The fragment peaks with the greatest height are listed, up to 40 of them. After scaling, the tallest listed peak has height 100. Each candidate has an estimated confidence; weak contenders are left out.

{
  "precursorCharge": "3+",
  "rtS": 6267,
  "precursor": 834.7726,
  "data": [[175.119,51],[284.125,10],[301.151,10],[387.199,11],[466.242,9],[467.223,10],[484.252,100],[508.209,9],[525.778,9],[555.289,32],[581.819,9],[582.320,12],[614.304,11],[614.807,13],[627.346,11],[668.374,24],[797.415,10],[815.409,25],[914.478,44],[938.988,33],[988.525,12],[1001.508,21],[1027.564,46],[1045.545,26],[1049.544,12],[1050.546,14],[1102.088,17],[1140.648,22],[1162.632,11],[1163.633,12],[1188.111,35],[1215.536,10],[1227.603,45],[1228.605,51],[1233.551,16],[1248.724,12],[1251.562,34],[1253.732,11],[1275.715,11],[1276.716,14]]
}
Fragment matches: none made
Proposed sequence: no reliable match
Measured neutral mass: 2501.296 Da

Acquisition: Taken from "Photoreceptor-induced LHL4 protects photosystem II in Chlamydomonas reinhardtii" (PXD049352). The sample analysed here came from Chlamydomonas reinhardtii. Proteolytic enzyme: trypsin. The peptides were measured on Orbitrap Exploris 480.